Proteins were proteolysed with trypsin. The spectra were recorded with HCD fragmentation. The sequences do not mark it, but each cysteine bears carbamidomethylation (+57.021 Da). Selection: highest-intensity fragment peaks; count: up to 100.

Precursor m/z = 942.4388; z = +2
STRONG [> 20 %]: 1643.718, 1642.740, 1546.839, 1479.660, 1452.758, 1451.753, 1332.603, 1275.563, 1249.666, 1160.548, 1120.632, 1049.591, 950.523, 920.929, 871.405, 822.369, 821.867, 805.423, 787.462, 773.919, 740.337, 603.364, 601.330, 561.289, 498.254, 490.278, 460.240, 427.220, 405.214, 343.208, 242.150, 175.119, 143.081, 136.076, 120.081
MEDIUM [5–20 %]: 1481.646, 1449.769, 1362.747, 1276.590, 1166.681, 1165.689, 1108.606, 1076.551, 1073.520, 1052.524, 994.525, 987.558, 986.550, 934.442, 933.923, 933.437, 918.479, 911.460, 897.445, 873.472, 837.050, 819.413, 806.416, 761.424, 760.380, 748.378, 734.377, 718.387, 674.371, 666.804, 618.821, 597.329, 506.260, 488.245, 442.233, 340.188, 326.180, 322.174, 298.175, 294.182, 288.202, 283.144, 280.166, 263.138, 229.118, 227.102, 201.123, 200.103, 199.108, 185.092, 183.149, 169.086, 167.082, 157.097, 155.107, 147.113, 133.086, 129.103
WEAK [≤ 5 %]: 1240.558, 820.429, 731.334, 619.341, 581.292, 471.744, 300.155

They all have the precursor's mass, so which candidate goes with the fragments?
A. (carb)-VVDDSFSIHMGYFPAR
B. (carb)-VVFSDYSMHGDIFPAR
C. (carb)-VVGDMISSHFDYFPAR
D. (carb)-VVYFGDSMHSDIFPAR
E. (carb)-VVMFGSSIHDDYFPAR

Option D.

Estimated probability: 99%
Interpreted peaks: 175.119: y1, 343.208: y3, 490.278: y4, 603.364: y5, 718.387: y6, 805.423: y7, 471.744: y8++, 1073.520: y9, 1160.548: y10, 1275.563: y11, 1332.603: y12, 666.804: y12++, 1479.660: y13, 740.337: y13++, 1642.740: y14, 821.867: y14++, 871.405: y15++, 143.081: b1, 242.150: b2, 405.214: b3, 326.180: y3-NH3, 731.334: y13-H2O++, 933.437: parent-H2O++, 933.923: parent-NH3++, 120.081: imm(F), 136.076: imm(Y), 822.369: y14++ iso1